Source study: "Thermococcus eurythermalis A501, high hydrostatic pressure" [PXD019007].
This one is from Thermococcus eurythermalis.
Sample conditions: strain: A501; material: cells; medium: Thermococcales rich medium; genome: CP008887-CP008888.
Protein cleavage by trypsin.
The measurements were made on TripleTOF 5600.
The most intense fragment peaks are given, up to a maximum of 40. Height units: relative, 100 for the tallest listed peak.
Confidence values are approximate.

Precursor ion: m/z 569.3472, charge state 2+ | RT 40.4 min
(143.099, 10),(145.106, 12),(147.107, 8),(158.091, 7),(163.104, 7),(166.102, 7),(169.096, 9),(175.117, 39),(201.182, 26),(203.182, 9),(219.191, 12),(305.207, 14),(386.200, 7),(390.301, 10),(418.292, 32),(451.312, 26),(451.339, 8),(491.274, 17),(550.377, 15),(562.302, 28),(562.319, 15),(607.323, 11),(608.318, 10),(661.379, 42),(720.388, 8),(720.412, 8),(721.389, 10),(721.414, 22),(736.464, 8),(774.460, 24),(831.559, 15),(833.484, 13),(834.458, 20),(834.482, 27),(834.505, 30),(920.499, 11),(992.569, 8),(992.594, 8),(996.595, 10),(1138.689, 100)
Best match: (+304.21)-LLGFIDR - 95%
Calculated mass: 1136.6860 Da; Mass error: -5.4 ppm; Matched intensity: 16%; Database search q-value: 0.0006; From protein: Metalloprotease (TEU_02760, A0A097QS87); Measured neutral mass: 1136.680 Da; Order not fixed by the main ion series: G3-D6
Marked peaks:
158.091 y1-NH3
175.117 y1
386.200 y3-NH3
390.301 a1
418.292 b1
607.323 y5
720.412 y6